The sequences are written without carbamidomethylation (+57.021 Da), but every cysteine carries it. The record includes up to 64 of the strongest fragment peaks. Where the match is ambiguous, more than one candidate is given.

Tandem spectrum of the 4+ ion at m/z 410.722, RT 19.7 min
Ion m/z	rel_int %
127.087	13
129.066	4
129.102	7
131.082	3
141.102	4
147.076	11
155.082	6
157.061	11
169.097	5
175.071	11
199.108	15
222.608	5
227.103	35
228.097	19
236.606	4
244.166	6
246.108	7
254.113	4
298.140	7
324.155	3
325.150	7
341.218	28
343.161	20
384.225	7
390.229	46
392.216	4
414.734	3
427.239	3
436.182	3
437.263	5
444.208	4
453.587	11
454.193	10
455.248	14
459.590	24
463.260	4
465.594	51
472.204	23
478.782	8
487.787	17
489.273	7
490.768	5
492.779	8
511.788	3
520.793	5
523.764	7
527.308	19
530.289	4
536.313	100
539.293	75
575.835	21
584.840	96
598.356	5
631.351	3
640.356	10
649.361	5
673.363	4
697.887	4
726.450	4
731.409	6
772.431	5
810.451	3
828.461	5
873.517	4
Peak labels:
244.166	y2+
341.218	y3+
598.356	y5+
726.450	y6+
873.517	y7+
437.263	y7++
487.787	y8++
536.313	y9++
584.840	y10++
390.229	y10+++
649.361	y11++
697.887	y12++
465.594	y12+++
489.273	y13+++
175.071	b2+
246.108	b3+
343.161	b4+
472.204	b5+
129.102	y1-H2O+
478.782	y8-H2O++
527.308	y9-H2O++
575.835	y10-H2O++
640.356	y11-H2O++
157.061	b2-H2O+
228.097	b3-H2O+
325.150	b4-H2O+
454.193	b5-H2O+
147.076	a2+
444.208	a5+
141.102	int AP-CO
169.097	int AP
199.108	int PT
227.103	int PE
298.140	int APE
324.155	int PEP
731.409	int PTFKKE
Sequence: SSAPEPPTFKKEPPK - very high
Modified residues: none
Elemental formula: C75H118N18O23
Calculated monoisotopic mass: 1638.8617 Da
Backbone bonds with an ion: 11 of 14

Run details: Sample conditions: run type: standard. The fragmentation method was HCD. Source: synthetic peptides.